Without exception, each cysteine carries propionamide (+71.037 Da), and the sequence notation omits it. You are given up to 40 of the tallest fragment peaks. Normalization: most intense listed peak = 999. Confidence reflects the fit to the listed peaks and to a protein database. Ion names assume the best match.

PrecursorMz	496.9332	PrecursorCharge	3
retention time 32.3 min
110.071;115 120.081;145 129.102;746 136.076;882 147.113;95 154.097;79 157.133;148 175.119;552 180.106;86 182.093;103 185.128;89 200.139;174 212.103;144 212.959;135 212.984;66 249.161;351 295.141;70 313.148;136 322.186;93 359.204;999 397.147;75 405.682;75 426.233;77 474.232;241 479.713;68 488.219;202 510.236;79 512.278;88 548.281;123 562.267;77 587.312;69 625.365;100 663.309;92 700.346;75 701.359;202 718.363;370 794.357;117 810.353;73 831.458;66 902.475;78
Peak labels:
175.12: y1 +R
359.20: y3 +PS
180.11: y3^2
474.23: y4 +D
587.31: y5 +I
701.36: y6 +N
200.14: b2 +AK
512.28: b5 +PSQ
625.37: b6 +I
902.48: b8 +YN
295.14: int(PSQ-H2O)
313.15: int(PSQ)
426.23: int(PSQI)
136.08: Imm-Y
Putative peptide: AKPSQIYNIDPSR
How sure: 99%
Elemental formula: C65H105N19O21 | Calculated mass: 1487.7732 Da | Precursor mass error: +3.0 ppm | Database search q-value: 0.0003 | Protein match: Serine--tRNA ligase, mitochondrial (SARS2, Q9N0F3) | Position in protein: 278-290 | Protein's organism: Bos taurus | Precursor neutral mass: 1487.778 Da

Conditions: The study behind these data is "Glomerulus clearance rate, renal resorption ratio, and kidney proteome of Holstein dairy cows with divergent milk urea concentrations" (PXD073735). Taxonomy: Bos taurus. Sample details: strain: German Holstein; material: kidney cortex and medulla; medium: total mixed ration, 15% crude protein. Digestion: trypsin. Instrument for these spectra: Q Exactive HF.